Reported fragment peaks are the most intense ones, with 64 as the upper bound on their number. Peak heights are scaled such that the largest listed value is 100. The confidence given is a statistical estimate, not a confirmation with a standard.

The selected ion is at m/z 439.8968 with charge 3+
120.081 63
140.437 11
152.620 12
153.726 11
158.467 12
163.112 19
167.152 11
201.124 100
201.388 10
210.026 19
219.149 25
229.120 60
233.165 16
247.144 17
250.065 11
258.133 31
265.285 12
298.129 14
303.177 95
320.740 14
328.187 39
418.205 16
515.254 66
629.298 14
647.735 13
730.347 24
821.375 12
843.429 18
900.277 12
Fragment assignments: 303.177 y2, 418.205 y3, 515.254 y4, 258.133 y4++, 629.298 y5, 730.347 y6, 843.429 y7, 229.120 b2, 328.187 b3, 201.124 a2, 219.149 internal VF-CO, 247.144 internal VF, 120.081 immonium F
Proposed sequence: DLVFITNPDQR
ID confidence: 0.99
Modified residues: none; Chemical formula: C58H92N16O19; Calculated monoisotopic mass: 1316.6725 Da; Precursor mass error: -3.0 ppm; Share of listed intensity explained: 73%; Residues the ladder does not order: D1-L2, Q10-R11

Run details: The protease here was trypsin. The fragmentation method was HCD, and the measurements were made on Q Exactive.